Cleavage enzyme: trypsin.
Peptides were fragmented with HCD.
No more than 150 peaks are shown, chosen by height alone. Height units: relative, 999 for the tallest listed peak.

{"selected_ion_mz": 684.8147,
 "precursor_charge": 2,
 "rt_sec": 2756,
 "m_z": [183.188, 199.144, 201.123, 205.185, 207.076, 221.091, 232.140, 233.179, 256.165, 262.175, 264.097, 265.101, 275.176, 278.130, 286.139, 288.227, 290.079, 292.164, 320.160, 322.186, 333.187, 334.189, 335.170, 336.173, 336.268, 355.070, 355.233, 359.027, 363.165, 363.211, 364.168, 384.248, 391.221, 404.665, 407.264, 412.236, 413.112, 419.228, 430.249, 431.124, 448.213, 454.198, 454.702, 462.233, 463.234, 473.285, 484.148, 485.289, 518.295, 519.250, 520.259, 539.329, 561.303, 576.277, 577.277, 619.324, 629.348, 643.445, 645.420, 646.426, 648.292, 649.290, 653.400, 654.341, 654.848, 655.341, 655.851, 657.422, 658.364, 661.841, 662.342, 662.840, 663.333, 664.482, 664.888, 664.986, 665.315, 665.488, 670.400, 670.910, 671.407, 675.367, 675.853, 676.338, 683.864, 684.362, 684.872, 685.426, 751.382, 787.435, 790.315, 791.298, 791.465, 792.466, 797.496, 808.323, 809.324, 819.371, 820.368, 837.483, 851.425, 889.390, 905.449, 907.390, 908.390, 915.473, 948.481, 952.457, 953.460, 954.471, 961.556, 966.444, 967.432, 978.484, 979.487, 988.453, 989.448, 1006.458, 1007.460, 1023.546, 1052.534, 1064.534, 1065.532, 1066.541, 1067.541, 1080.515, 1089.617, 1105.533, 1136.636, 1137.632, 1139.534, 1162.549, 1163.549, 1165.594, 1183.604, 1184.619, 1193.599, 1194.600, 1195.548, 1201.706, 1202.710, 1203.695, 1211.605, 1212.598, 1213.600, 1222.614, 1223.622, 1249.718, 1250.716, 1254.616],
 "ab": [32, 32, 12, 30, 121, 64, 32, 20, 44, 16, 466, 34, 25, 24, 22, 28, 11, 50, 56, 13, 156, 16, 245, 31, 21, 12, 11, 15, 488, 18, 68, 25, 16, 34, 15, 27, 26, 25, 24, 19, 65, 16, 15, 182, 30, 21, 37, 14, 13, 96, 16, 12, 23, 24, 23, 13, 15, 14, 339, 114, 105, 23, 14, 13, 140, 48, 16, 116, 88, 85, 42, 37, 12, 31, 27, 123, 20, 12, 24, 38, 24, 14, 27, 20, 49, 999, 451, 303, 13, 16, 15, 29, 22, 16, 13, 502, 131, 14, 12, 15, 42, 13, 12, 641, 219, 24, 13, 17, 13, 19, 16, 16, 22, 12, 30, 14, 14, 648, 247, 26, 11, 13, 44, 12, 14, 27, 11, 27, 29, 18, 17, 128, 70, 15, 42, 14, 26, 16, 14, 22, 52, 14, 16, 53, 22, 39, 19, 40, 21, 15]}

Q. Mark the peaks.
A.
y2 +GR: 232.140
y3 +T: 333.187
y4 +D: 448.213
y5 +A: 519.250
y6 +E: 648.292
y7 +C(cam): 808.323
y7++: 404.665
y8 +V: 907.390
y8++: 454.198
y9 +V: 1006.458
y10 +V: 1105.533
y11 +G: 1162.549
b1 +(carb)-Y: 207.076
b2 +G: 264.097
b3 +V: 363.165
b4 +V: 462.233
b5 +V: 561.303
y7-H2O: 790.315
y7-NH3: 791.298
y9-H2O: 988.453
a3: 335.170
int. VV: 199.144
int. GVV: 256.165
int. C(cam)E: 290.079
int. GVVV: 355.233
b2 isotope: 265.101
y3 isotope: 334.189
a3 isotope: 336.173
b3 isotope: 364.168
y8++ isotope: 454.702
b4 isotope: 463.234
y6 isotope: 649.290
y7 isotope: 809.324
y8 isotope: 908.390
y9-H2O isotope: 989.448
y9 isotope: 1007.460
y11 isotope: 1163.549

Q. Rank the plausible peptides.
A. (carb)-YGVVVC(cam)EADTGR - confident

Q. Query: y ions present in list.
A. y2, y3, y4, y5, y6, y7, y8, y9, y10 and y11.

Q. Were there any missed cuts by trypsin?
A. The peptide contains none.

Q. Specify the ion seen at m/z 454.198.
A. Peak m/z 454.198 -> y8++: the last 8 residues (VCEADTGR), charge 2+.

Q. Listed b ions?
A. b1, b2, b3, b4 and b5.